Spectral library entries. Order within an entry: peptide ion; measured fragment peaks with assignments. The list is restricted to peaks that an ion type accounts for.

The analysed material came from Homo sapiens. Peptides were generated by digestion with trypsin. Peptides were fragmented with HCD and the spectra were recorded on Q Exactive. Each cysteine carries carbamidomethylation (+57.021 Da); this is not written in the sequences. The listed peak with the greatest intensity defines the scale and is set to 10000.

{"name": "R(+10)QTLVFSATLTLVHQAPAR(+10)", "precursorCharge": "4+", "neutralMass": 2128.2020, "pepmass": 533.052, "Mz": [1002.5659, 901.5188, 788.4374, 755.4404, 689.3682, 608.3726, 580.3795, 552.3112, 509.3055, 501.7876, 481.3117, 424.2537, 396.2220, 353.2156, 345.1873, 268.1481, 240.1335, 185.1271, 120.0807, 110.0714], "y": [1135, 806, 1532, 785, 3014, 3566, 1802, 1470, 2398, 922, 866, 1064, 1178, 774, 997, 681, 894, 2497, 10000, 1155], "annotation": ["y9", "y8", "y7", "b6", "y6", "b5", "a5", "y5", "b4", "y9++", "a4", "y4", "b3", "y3", "y6++", "y5-NH3++", "internal-APA", "y1", "immonium F", "immonium H"]}
ID confidence: fairly confident, 90%